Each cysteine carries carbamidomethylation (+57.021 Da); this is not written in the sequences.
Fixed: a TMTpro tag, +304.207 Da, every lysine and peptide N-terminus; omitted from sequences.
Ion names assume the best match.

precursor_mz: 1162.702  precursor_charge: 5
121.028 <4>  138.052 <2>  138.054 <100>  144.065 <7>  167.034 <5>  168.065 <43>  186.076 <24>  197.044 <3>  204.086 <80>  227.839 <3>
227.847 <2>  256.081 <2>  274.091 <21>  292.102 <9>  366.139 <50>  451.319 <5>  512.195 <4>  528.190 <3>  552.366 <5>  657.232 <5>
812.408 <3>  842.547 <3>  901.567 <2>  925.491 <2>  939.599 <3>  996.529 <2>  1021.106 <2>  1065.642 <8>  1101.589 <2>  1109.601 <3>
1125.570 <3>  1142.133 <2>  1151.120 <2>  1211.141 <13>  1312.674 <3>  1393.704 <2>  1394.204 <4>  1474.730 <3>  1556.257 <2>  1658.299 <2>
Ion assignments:
451.32,y1
552.37,y2
812.41,b5
925.49,b6
996.53,b7
1125.57,b8
138.05,HexNAc fragment
144.07,HexNAc fragment
168.07,HexNAc-2H2O
186.08,HexNAc-H2O
204.09,HexNAc
274.09,NeuAc-H2O
292.10,NeuAc
366.14,HexHexNAc
528.19,Hex2HexNAc
657.23,HexHexNAcNeuAc
1109.60,Y0++
1211.14,Y1++
1312.67,Y2++
1393.70,Y3++
1474.73,Y4++
1394.20,Y3++ 13C
Plausible peptides:
* DASSFLAEWQNITK, glycosylated (about 3591 Da of glycan, composition uncertain) [probable]
Precursor neutral mass: 5808.474 Da

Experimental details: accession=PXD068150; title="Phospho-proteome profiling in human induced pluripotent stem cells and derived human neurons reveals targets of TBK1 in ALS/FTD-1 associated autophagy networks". Organism(s): Homo sapiens. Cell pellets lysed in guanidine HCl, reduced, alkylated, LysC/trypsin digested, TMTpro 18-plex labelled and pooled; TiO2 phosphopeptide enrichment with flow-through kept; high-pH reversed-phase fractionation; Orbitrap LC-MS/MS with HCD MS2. Sample conditions: method: TMTpro 18-plex, Orbitrap HCD MS2. Digestion was done with trypsin. Fragmentation was done with HCD.